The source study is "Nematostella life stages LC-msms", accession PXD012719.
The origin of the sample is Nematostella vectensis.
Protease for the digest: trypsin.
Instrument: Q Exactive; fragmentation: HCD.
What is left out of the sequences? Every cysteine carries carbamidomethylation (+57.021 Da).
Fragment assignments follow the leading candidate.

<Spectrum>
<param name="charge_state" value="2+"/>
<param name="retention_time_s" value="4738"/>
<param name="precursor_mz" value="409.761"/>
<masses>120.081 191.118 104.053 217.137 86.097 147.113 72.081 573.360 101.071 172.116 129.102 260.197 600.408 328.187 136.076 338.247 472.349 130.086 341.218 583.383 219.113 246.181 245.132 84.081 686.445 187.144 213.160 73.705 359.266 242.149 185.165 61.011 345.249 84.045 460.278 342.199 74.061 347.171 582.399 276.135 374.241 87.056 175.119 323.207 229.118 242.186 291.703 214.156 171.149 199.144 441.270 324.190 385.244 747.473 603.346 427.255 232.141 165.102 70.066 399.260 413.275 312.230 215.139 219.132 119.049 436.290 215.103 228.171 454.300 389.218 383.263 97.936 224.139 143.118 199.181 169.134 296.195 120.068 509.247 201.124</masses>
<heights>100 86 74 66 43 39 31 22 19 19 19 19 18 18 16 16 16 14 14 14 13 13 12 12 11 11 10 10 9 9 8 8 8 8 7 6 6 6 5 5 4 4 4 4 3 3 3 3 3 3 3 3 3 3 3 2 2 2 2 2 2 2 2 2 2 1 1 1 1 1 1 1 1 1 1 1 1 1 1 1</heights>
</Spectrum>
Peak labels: y1 147.113 | y2 260.197 | y3 359.266 | y4 472.349 | y5 600.408 | y6 747.473 | y6^2 374.241 | b2 219.113 | b3 347.171 | y1-18 129.102 | y1-17 130.086 | y2-18 242.186 | y5-17 583.383 | a2 191.118 | int LV-28 185.165 | int LV 213.160 | int QL-28 214.156 | int QL 242.149 | int FQ 276.135 | int QLV 341.218 | int FQL 389.218 | int QLVL 454.300 | V immonium 72.081 | Q-17 immonium 84.045 | K-17 immonium 84.081 | L/I immonium 86.097 | Q immonium 101.071 | F immonium 120.081
Rank 1: AFQLVLK, probability 0.98
Mods: none
Chemical formula: C40H67N9O9
Theoretical neutral mass: 817.5062 Da
Intensity explained: 57%
Cleavages seen: 6 of 6
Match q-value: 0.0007
Order not shown by the fragments: none
Probable second peptide in the scan: MLLDVVK, 2+, precursor 409.25. Ions: b2 245.132 | y2 246.181 | y3 345.249 | y4 460.278 | y5 573.360 | y6 686.445